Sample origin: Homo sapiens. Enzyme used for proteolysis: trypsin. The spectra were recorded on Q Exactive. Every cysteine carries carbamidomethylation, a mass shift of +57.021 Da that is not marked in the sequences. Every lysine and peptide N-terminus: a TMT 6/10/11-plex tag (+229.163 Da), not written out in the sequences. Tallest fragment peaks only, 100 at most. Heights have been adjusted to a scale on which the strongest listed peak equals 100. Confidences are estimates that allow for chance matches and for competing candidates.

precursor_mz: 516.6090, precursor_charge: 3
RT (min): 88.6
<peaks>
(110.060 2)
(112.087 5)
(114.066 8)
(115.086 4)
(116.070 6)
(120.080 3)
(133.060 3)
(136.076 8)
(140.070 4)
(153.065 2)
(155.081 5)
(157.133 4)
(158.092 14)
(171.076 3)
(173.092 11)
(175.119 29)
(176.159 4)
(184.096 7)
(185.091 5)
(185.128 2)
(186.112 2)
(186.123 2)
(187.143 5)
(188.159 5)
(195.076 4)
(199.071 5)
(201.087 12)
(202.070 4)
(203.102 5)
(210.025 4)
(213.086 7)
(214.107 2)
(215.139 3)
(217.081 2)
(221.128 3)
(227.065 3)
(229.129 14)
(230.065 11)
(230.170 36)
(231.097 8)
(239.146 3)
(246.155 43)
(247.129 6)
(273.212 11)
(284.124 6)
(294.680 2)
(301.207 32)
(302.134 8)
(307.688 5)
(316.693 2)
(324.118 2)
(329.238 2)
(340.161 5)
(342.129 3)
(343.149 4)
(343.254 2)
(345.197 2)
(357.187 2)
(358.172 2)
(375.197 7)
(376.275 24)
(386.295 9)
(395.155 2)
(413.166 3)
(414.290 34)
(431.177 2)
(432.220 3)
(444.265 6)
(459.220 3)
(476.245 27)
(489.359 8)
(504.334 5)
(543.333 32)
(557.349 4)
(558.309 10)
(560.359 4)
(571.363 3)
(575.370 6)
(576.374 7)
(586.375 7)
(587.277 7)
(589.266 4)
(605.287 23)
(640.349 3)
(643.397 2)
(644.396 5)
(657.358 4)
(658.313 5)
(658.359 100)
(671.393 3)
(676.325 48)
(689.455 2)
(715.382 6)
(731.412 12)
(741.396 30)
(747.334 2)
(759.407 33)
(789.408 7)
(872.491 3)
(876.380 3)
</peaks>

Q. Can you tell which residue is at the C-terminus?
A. Residue: arginine (R).

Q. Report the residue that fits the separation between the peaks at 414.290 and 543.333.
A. A residue mass of 129.043, that of glutamate (E), matches the observed gap of 129.043.

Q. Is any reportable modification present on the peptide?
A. No modifications to list.

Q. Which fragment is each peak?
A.
175.119: y1
246.155: y2
375.197: y3
476.245: y4
605.287: y5
676.325: y6
789.408: y7
301.207: b1
414.290: b2
543.333: b3
658.359: b4
759.407: b5
872.491: b6
158.092: y1-NH3
229.129: y2-NH3
357.187: y3-H2O
358.172: y3-NH3
459.220: y4-NH3
587.277: y5-H2O
658.313: y6-H2O
640.349: b4-H2O
741.396: b5-H2O
273.212: a1
386.295: a2
731.412: a5
157.133: internal-LA-CO
173.092: internal-AE-CO
185.128: internal-LA
187.143: internal-TL-CO
199.071: internal-DT-H2O
201.087: internal-AE
203.102: internal-ET-CO
213.086: internal-ET-H2O
215.139: internal-TL
217.081: internal-DT
231.097: internal-ET
284.124: internal-AET-H2O
302.134: internal-AET
431.177: internal-AETE
112.087: imm R-NH3
230.170: tag ion

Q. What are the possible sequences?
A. ALEDTLAETEAR
Confidence: secure
Could also be: n/a

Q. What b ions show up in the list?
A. b1, b2, b3, b4, b5 and b6.

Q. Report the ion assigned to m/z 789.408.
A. The ion y7 gives the peak at m/z 789.408; it corresponds to the last 7 residues (LAETEAR), charge 1+.

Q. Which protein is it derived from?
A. Keratin, type I cytoskeletal 19 (KRT19, P08727), residues 319 to 330.

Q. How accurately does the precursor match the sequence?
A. m/z (calc) = 516.6087; error = +0.7 ppm.